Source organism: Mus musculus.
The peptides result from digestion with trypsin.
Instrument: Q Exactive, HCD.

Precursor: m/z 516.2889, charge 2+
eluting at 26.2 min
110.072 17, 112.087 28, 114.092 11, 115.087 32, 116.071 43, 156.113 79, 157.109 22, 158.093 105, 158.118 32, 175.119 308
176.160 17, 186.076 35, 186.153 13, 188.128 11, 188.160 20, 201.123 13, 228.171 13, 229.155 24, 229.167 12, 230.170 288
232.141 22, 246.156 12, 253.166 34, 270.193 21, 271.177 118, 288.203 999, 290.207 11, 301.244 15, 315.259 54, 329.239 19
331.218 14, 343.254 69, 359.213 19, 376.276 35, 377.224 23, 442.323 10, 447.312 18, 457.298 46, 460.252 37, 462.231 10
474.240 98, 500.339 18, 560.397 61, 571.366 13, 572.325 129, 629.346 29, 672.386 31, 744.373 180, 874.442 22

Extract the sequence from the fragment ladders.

The precursor at m/z 516.2889, charge 2+, has a neutral mass of 1030.563 Da.

y-ion ladder, read starting at the C-terminus, from H2O plus a proton (19.018):
y1 175.119: +156.101 = R
y2 288.203: +113.084 = L/I
y4 460.252: +172.049 = a gap consistent with D + G
What is left from the last y ion to MH+: 571.32 = a gap of unknown composition

The b series is read from the N-terminus and starts from a proton (1.007):
b1 343.254: +342.247 = L/I with the terminal +229.16
b2 457.298: +114.044 = N
b3 572.325: +115.027 = D
b4 629.346: +57.021 = G
b5 744.373: +115.027 = D
(MH+ - H2O) less the final b ion: 269.19 = a gap consistent with L/I + R

Spectrum assigned to (tmt)-INDGDLR (calc. 1030.561 Da). These steps cannot tell L from I.

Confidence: high, 99%
Marked peaks: 112.087 = immonium R-17 | 157.109 = y1-18 | 158.093 = y1-17 | 175.119 = y1 | 230.170 = whole tag | 270.193 = y2-18 | 271.177 = y2-17 | 288.203 = y2 | 315.259 = a1 | 343.254 = b1 | 457.298 = b2 | 460.252 = y4 | 572.325 = b3 | 629.346 = b4 | 744.373 = b5